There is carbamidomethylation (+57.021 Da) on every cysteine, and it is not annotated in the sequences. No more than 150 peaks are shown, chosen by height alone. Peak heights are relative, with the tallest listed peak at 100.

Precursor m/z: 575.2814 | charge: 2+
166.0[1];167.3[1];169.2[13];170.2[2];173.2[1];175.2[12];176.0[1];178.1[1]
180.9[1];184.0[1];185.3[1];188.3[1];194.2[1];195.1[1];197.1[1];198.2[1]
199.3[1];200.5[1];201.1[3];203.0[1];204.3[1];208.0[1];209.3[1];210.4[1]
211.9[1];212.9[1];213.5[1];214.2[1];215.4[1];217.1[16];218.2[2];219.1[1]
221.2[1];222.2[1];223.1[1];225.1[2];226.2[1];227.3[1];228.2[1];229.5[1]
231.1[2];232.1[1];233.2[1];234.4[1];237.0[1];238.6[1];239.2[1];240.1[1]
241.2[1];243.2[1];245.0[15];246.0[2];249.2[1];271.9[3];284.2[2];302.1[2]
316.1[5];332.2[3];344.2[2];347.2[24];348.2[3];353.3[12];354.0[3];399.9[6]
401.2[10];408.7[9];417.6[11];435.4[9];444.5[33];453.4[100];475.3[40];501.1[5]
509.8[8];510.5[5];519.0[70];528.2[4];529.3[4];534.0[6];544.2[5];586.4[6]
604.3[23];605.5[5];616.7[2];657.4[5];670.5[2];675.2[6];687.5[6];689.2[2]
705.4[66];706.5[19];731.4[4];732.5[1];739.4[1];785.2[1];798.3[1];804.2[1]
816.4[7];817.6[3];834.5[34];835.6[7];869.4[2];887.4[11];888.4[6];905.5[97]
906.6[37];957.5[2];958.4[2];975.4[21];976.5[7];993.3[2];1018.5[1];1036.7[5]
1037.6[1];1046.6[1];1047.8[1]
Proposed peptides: {"LMAETEKGDR": "99%"}
Precursor mass error: -1.2 ppm; Intensity explained: 80%; Bonds covered: 8 of 9; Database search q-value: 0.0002; Protein: DNA topoisomerase 4 subunit A (parC, Q45066); Protein positions: 758-767; Residues whose order the peaks leave open: G8-D9
Peak labels:
453.4	y8++
905.5	y8
519.0	y9++
705.4	y6
475.3	y4
906.6	y8 M+1
834.5	y7
347.2	y3
604.3	y5
975.4	b9
706.5	y6 M+1
217.1	a2
245.0	b2
175.2	y1
353.3	y6++
417.6	y7++
887.4	y8-H2O
408.7	y7-H2O++
509.8	y9-H2O++
816.4	y7-H2O
976.5	b9 M+1
835.6	y7 M+1
586.4	y5-H2O
687.5	y6-H2O
675.2	b6
657.4	b6-H2O
316.1	b3
605.5	y5 M+1
529.3	b5-NH3
528.2	b5-H2O
817.6	y7-H2O M+1
958.4	b9-NH3

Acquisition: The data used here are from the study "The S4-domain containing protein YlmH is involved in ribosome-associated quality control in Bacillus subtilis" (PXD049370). The origin of the sample is Bacillus subtilis subsp. subtilis str. 168. For digestion, trypsin was used. Data were collected on Q Exactive Plus. Fragments were measured at unit resolution, so match them within 0.5 m/z.